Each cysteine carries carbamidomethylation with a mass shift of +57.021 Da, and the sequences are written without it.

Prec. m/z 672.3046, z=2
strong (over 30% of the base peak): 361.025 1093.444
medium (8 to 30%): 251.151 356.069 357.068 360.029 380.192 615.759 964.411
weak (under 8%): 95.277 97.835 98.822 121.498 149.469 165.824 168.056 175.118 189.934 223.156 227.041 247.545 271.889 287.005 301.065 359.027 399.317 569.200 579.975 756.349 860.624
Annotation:
- 175.118: y1 +R
- 964.411: y8
- 1093.444: y9 +E
- 615.759: y10(2+) +H
- 251.151: b2 +IH
- 380.192: b3 +E
- 223.156: a2
Match: IHEVASCENER
Confidence: 90%
Modified residues: only the fixed ones
Matched intensity: 32%
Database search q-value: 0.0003
Neutral mass: 1342.595 Da
Order not shown by the fragments: V4-E10

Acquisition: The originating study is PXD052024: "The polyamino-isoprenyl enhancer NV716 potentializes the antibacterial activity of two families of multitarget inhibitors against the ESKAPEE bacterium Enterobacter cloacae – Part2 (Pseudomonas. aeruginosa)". Derived from Pseudomonas aeruginosa BWHPSA046. Experimental condition: strain: PAO1; material: total cell lysate; extract: streptavidin enrichment of desthiobiotin-clicked proteins. The peptides result from digestion with trypsin. Instrument for these spectra: Q Exactive Plus. The software merged each recognised isotope cluster into one peak at charge 1.